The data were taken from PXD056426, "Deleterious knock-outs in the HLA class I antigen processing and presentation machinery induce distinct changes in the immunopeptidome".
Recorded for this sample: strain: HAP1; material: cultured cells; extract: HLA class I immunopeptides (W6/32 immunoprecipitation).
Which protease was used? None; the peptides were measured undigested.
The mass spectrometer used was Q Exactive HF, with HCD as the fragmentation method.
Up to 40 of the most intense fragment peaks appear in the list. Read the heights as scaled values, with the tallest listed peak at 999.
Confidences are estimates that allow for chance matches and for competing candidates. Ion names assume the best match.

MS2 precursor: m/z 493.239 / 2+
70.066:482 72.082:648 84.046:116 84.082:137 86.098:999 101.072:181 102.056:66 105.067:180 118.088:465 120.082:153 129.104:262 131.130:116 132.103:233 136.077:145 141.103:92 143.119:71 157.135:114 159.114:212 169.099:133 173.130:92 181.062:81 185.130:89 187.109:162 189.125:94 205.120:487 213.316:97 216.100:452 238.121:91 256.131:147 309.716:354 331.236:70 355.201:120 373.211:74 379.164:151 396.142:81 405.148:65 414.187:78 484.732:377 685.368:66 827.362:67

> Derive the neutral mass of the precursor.
984.463 Da, calculated as (m/z − 1.00728) × 2.

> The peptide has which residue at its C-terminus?
The residue is valine (V).

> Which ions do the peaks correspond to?
y1 = 118.09, y2 = 205.12, y4 = 373.21, b2 = 216.10, b3 = 379.16, y2-H2O = 187.11, y4-H2O = 355.20, internal PA-CO = 141.10, internal PA = 169.10, internal SPA-H2O = 238.12, internal SPA = 256.13, imm. P = 70.07, imm. V = 72.08, imm. Q-NH3 = 84.05, imm. Q = 101.07, imm. F = 120.08, imm. Y = 136.08

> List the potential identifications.
SQYFSPASV (confidence 99%)